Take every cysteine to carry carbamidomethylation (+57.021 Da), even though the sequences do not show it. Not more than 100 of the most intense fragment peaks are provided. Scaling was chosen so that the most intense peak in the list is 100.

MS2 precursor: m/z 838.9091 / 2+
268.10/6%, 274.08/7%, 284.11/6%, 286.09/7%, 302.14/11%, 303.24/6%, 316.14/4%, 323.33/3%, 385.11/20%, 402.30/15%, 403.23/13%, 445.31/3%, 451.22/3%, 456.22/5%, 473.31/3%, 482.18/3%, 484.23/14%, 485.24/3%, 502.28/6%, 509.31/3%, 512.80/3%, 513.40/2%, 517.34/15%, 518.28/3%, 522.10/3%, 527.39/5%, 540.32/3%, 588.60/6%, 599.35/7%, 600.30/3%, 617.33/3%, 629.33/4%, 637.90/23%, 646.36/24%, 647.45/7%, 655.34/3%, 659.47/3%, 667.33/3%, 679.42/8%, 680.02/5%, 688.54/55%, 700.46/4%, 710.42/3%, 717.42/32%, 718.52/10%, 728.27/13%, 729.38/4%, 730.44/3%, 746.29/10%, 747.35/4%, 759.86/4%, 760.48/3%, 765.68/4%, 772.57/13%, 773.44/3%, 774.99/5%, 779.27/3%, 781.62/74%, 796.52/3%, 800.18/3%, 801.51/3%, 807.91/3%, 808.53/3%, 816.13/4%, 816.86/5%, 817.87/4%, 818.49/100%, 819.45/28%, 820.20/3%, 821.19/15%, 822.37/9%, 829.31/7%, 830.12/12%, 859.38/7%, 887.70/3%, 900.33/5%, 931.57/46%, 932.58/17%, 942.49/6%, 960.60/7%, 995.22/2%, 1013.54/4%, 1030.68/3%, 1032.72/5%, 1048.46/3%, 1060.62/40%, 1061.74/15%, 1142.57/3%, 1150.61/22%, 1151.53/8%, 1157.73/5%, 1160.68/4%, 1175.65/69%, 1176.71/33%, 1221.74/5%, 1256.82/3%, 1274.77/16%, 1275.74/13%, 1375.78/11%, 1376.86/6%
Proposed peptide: DWTVDEITAEDVKR
Confidence: very strong, 99%
Formula: C72H113N19O27 | Monoisotopic mass: 1675.8053 Da | Precursor error: -1.0 ppm | Intensity explained: 78% | Bond coverage: 12 of 13 | Measured neutral mass: 1675.804 Da | Order not fixed by the main ion series: K13-R14
Annotated peaks:
y2: 303.24
y3: 402.30
y4: 517.34
y5: 646.36
y6: 717.42
y7: 818.49
y8: 931.57
y9: 1060.62
y10: 1175.65
y11: 1274.77
y11²⁺: 637.90
y12: 1375.78
y12²⁺: 688.54
y13²⁺: 781.62
b2: 302.14
b3: 403.23
b4: 502.28
b5: 617.33
b6: 746.29
b7: 859.38
b8: 960.60
b10: 1160.68
y6-NH3: 700.46
y7-NH3: 801.51
y13-H2O²⁺: 772.57
b2-H2O: 284.11
b3-H2O: 385.11
b4-H2O: 484.23
b5-H2O: 599.35
b6-H2O: 728.27
b8-H2O: 942.49
b9-H2O: 1013.54
b10-H2O: 1142.57
a2: 274.08
parent-H2O²⁺: 830.12
b4-H2O isotope: 485.24
y4 isotope: 518.28
y5 isotope: 647.45
y6 isotope: 718.52
b6-H2O isotope: 729.38
b6 isotope: 747.35
y7 isotope: 819.45
y8 isotope: 932.58
y9 isotope: 1061.74
y10 isotope: 1176.71
y11 isotope: 1275.74
y12 isotope: 1376.86

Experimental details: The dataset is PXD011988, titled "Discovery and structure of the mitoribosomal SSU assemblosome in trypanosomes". Sample: Trypanosoma brucei brucei TREU927. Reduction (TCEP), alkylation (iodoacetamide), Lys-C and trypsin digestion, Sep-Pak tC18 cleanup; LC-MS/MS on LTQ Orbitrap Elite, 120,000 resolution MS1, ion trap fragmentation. Digestion: trypsin. Instrument used: LTQ Orbitrap Elite. Fragments were measured at unit resolution, so match them within 0.5 m/z.